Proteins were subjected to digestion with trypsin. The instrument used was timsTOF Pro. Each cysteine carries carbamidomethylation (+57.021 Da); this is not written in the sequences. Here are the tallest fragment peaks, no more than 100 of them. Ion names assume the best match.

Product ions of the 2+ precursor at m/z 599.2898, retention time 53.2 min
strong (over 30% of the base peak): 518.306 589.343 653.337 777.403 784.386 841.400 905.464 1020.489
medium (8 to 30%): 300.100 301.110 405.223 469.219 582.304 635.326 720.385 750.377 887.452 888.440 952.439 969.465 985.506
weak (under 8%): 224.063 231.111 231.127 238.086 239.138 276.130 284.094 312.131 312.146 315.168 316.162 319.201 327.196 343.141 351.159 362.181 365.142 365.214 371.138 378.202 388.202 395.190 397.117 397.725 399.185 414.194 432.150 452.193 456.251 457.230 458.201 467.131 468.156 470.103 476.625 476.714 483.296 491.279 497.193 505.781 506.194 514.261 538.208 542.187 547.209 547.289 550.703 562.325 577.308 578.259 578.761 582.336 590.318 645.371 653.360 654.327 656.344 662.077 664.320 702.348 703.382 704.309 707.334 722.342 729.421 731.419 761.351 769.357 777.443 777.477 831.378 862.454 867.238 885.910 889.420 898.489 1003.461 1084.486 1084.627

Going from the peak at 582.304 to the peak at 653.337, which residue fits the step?
That is a gap of 71.033, so it matches alanine (A) (residue mass 71.037).

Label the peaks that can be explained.
469.219 = y3, 582.304 = y4, 653.337 = y5, 784.386 = y6, 841.400 = y7, 969.465 = y8, 1084.486 = y9, 414.194 = b4, 405.223 = y3-CH4SO, 452.193 = y3-NH3, 518.306 = y4-CH4SO, 589.343 = y5-CH4SO, 720.385 = y6-CH4SO, 777.403 = y7-CH4SO, 905.464 = y8-CH4SO, 952.439 = y8-NH3, 476.714 = y8-NH3 2+, 1020.489 = y9-CH4SO, 301.110 = internal DQG, 432.150 = internal DQGM

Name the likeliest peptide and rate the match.
LDQGMALFM(ox)R (confidence 0.99)

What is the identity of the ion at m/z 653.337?
The ion y5 accounts for m/z 653.337: the last 5 residues (ALFMR), charge 1+.

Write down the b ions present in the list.
b4.